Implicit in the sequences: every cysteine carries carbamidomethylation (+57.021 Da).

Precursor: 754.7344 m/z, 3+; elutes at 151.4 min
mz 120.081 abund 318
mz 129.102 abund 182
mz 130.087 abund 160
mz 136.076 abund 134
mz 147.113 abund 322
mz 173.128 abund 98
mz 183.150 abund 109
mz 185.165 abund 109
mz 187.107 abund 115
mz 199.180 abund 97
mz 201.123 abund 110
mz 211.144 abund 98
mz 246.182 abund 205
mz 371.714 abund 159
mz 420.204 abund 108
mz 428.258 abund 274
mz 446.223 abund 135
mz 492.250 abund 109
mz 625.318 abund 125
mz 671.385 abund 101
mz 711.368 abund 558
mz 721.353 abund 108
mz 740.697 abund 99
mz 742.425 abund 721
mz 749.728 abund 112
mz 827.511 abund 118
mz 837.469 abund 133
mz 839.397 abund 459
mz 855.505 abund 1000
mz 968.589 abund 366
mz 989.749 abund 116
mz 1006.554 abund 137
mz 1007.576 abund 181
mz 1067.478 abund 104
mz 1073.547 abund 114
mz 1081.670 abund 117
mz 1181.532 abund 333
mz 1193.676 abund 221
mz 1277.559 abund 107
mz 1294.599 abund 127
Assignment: TVRTAAAAIILNNNPSYMDVK
Confidence: very high, 99%
Modifications: none
Molecular formula: C98H164N28O31S
Calculated mass: 2261.1838 Da
Explained intensity: 64%
Protein: Microsomal triglyceride transfer protein large subunit (MTTP, P55157)
Species: Homo sapiens
Observed mass: 2261.181 Da
Peak identities: 129.10: y(1)-H2O+, 130.09: y(1)-NH3+, 136.08: imm Y, 147.11: y(1)+, 173.13: a(2)+, 201.12: b(2)+, 246.18: y(2)+, 371.71: b(8)++, 420.20: y(7)++, 428.26: b(9)++, 492.25: y(4)+, 671.39: b(7)+, 742.43: b(8)+, 827.51: a(9)+, 839.40: y(7)+, 855.51: b(9)+, 968.59: b(10)+, 1067.48: y(9)+, 1081.67: b(11)+, 1181.53: y(10)+, 1294.60: y(11)+

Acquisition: Sample species: Homo sapiens. Sample details: method: Q Exactive, LC-MS/MS. Proteins were digested with trypsin. Method used for fragmentation: HCD.